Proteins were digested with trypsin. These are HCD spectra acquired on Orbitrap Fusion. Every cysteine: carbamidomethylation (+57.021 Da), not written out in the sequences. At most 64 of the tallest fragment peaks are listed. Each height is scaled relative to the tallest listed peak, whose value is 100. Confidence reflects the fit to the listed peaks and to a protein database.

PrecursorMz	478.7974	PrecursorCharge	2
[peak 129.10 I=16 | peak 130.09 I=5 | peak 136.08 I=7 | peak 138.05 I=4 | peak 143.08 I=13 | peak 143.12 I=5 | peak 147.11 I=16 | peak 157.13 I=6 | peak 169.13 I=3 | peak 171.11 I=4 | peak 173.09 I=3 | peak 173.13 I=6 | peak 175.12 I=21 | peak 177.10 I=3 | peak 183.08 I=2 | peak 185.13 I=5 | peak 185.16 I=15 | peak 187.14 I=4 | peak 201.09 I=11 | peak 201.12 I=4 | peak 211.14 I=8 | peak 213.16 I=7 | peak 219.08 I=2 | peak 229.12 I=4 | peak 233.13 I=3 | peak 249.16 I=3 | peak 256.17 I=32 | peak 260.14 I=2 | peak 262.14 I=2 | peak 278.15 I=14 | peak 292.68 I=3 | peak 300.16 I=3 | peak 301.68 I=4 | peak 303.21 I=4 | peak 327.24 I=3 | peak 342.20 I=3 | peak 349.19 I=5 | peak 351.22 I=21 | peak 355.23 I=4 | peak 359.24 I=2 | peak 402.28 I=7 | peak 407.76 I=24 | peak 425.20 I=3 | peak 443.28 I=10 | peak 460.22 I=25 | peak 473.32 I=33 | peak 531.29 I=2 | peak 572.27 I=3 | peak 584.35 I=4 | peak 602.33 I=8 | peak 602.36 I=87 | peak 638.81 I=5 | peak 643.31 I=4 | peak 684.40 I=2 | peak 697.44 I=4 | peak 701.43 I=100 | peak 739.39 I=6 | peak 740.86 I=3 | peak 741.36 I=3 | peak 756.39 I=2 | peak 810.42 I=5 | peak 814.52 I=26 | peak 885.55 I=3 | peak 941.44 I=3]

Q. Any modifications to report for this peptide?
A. No.

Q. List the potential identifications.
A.
1. AAIVEAVKR - confident, 99%

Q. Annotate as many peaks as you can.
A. 175.12 [y1]; 303.21 [y2]; 402.28 [y3]; 473.32 [y4]; 602.36 [y5]; 301.68 [y5^2]; 701.43 [y6]; 351.22 [y6^2]; 814.52 [y7]; 407.76 [y7^2]; 885.55 [y8]; 443.28 [y8^2]; 143.08 [b2]; 256.17 [b3]; 355.23 [b4]; 584.35 [y5-H2O]; 292.68 [y5-H2O^2]; 684.40 [y6-NH3]; 327.24 [a4]; 143.12 [int(AV-CO)]; 157.13 [int(AI-CO)]; 171.11 [int(AV)]; 173.09 [int(EA-CO)]; 183.08 [int(EA-H2O)]; 185.13 [int(AI)]; 185.16 [int(IV-CO)]; 201.09 [int(EA)]; 201.12 [int(VE-CO)]; 213.16 [int(IV)]; 229.12 [int(VE)]; 300.16 [int(VEA)]; 342.20 [int(IVE)]

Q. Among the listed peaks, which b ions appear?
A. b2, b3 and b4.

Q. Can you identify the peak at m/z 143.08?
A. Ion: b2. m/z: 143.08. Corresponds to the first 2 residues (AA), charge 1+.

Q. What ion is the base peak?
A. The ion at m/z 701.43 is y6, corresponding to the last 6 residues (VEAVKR), charge 1+.

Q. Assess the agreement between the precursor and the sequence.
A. Calculated m/z: 478.7980; error: -1.3 ppm.